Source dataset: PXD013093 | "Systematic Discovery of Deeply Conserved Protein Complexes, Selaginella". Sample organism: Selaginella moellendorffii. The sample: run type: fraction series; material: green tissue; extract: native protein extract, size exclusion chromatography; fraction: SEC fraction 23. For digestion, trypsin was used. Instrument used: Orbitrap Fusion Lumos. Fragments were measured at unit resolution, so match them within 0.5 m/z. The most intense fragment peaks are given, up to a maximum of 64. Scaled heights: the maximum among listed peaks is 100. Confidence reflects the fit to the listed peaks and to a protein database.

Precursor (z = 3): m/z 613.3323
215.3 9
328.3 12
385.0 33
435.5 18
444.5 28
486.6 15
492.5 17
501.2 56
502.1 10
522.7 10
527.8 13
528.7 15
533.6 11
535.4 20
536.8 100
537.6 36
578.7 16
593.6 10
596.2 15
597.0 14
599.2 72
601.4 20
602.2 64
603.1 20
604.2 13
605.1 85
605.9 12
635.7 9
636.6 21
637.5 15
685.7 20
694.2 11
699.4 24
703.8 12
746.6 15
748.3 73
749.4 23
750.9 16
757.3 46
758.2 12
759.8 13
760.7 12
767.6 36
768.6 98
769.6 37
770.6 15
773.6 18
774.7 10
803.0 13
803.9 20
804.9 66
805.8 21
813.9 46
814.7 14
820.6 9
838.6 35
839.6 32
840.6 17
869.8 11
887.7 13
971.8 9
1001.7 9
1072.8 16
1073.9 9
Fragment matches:
ion	m/z
b7++	444.5
b8++	501.2
y10++	533.6
y5	535.4
b10++	602.2
y6	636.6
b13++	759.8
y7	767.6
b6	773.6
b6 isotope	774.7
b14++	803.0
y8	838.6
b7	887.7
Best candidate: FRQDLINIAMTTLSSK
Certainty: 0.99
Theoretical neutral mass: 1836.9768 Da
Mass error: -0.9 ppm
Backbone bonds with an ion: 8 of 15
Neutral mass: 1836.975 Da
Stretches of unproven order: F1-I6, T12-L13, S15-K16